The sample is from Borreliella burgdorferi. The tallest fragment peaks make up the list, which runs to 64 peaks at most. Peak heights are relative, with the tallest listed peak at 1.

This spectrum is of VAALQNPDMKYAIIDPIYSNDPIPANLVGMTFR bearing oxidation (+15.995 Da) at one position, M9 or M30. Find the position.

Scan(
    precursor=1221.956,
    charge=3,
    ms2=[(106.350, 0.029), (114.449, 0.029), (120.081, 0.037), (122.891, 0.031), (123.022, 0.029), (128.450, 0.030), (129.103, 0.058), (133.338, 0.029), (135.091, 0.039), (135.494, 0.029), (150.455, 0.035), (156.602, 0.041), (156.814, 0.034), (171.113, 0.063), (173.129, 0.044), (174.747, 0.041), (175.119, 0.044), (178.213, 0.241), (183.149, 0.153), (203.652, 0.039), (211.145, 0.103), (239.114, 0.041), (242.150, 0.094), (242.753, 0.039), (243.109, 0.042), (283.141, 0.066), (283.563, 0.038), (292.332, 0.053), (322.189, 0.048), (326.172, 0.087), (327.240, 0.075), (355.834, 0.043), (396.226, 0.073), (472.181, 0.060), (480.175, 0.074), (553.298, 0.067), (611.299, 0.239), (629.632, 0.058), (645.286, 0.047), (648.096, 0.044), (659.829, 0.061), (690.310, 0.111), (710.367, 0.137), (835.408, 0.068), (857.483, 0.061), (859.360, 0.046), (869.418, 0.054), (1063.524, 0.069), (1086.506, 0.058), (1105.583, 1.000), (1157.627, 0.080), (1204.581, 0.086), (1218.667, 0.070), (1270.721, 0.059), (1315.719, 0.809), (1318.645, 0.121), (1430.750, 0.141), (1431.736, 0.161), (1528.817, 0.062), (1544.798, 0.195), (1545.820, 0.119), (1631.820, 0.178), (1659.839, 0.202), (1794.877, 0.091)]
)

y5 at 611.299, y10 at 1105.583 and y12 at 1315.719: consistent with M9, not with M30. The position is M9, as in VAALQNPDM(+15.99)KYAIIDPIYSNDPIPANLVGMTFR.

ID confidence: confident
Labelled peaks: 120.081 imm F, 171.113 b2, 175.119 y1, 183.149 internal-PI-CO, 211.145 internal-PI, 242.150 b3, 243.109 internal-QN, 283.141 internal-PAN, 322.189 y2, 326.172 internal-IDP, 396.226 internal-IPAN, 480.175 internal-YSND, 553.298 y10^2+, 611.299 y5, 659.829 b12^2+, 690.310 internal-PIYSND, 710.367 y6, 1105.583 y10, 1218.667 y11, 1315.719 y12, 1318.645 b12, 1430.750 y13, 1431.736 b13, 1544.798 b14, 1545.820 b14 13C, 1631.820 y15, 1659.839 b15, 1794.877 y16